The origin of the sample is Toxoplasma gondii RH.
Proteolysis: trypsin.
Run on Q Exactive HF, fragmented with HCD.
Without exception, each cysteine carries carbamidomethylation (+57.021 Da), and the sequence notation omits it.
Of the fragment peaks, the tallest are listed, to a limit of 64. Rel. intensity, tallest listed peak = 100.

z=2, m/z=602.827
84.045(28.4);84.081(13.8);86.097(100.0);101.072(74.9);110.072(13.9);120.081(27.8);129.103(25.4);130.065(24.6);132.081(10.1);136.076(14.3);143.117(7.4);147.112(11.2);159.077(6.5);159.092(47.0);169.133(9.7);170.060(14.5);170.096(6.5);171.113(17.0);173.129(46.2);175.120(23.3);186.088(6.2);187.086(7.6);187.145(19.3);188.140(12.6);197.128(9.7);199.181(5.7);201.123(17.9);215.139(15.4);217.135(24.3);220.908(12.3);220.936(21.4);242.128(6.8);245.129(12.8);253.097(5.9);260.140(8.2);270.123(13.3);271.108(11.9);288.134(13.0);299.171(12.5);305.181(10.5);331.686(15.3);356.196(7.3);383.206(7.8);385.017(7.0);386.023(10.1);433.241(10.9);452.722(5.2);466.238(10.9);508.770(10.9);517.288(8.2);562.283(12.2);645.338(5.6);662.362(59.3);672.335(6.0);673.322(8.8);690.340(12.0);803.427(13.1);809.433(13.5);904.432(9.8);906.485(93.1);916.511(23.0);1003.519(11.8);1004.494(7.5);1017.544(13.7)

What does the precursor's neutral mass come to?
1203.639 Da, the result of (m/z minus 1.00728) times 2.

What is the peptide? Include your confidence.
LGQPFPVYAGR
Match confidence: 0.95

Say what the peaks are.
84.045	imm Q-NH3
86.097	imm L/I
101.072	imm Q
120.081	imm F
136.076	imm Y
143.117	a2
171.113	b2
175.120	y1
299.171	b3
331.686	y6 2+
466.238	y4
645.338	y6-NH3
662.362	y6
809.433	y7
906.485	y8

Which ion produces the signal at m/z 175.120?
The signal at m/z 175.120 corresponds to y1, namely the last residue (R), charge 1+.

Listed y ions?
y1, y4, y6, y7 and y8.

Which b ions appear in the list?
b2 and b3.

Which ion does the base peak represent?
The peak at m/z 86.097 is imm L/I: the immonium ion of leucine or isoleucine.